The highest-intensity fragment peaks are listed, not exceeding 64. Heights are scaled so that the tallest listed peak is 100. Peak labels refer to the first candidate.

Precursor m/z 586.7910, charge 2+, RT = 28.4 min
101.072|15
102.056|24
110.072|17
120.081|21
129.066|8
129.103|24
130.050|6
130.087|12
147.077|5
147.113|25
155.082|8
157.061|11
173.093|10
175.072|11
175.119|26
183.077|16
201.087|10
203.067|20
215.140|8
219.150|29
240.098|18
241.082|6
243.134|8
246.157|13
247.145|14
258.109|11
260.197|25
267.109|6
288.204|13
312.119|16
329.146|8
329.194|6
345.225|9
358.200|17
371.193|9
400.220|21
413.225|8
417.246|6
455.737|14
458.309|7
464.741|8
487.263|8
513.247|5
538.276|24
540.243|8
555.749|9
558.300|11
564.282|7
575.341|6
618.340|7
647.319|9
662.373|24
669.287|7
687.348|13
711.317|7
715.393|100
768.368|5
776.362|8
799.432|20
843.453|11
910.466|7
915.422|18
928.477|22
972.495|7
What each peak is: 175.119 = y1, 246.157 = y2, 345.225 = y3, 458.309 = y4, 618.340 = y5, 715.393 = y6, 358.200 = y6++, 843.453 = y7, 972.495 = y8, 201.087 = b2, 183.077 = b2-H2O, 312.119 = b3-H2O, 102.056 = a1, 173.093 = a2, 329.146 = AEQ internal, 101.072 = immonium Q
Proposed sequence: EAEQPC[+57.0215]LVAR
Estimated probability: 99%
Calculated mass: 1171.5656 Da; Error: +1.6 ppm; Bond coverage: 8 of 9; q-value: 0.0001; Protein: Opioid growth factor receptor (Ogfr, Q99PG2); Residues the ladder does not order: E1-A2
Likely interfering peptide: IEQIEAGTPGR, charge 2, m/z 585.81; its peaks: 243.134 = b2, 329.194 = y3, 371.193 = b3, 487.263 = y5, 558.300 = y6, 687.348 = y7

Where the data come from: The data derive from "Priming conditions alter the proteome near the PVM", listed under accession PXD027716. Species sampled: Mus musculus. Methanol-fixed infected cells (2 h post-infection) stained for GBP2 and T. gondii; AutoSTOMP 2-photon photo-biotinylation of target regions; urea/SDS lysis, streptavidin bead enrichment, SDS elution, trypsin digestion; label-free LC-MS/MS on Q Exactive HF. Recorded for this sample: strain: T. gondii ME49 expressing GFP and luciferase; material: bone marrow-derived dendritic cells; treatment: Toxoplasma gondii infection; time: 2 h post-infection. The protease here was trypsin. The mass spectrometer used was Q Exactive HF, with HCD as the fragmentation method.